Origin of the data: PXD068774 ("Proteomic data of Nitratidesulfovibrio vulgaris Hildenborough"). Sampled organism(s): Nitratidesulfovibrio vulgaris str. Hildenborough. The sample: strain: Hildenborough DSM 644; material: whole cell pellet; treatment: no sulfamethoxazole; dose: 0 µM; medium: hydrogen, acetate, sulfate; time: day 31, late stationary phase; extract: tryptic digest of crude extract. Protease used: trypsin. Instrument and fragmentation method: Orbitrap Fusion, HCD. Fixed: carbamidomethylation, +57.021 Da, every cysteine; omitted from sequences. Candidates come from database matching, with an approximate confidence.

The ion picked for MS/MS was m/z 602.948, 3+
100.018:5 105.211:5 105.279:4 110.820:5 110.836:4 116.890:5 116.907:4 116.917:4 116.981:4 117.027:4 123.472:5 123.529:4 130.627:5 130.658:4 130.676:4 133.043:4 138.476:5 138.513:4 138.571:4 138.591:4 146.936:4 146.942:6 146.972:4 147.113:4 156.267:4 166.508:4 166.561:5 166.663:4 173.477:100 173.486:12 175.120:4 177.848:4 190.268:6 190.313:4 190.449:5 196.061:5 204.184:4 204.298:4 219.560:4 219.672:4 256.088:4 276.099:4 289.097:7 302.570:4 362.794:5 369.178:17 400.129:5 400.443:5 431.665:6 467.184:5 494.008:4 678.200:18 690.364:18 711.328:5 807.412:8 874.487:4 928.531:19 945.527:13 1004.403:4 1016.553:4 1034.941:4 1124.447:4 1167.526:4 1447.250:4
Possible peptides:
#1 CDCGGQLAAALCQIAAK, 90%
Chemical formula: C72H123N23O25S3 | Theoretical neutral mass: 1805.8223 Da | Intensity explained: 15% | From protein: Riboflavin biosynthesis protein RibBA (ribAB, Q72CT4) | Location: 269-285 | Measured neutral mass: 1805.822 Da | Residues whose order the peaks leave open: C1-Q6, C12-A16
Peak annotations: [(133.043, "a1"), (147.113, "y1"), (678.200, "b6"), (690.364, "y6"), (874.487, "y8"), (945.527, "y9"), (1004.403, "b10"), (1016.553, "y10")]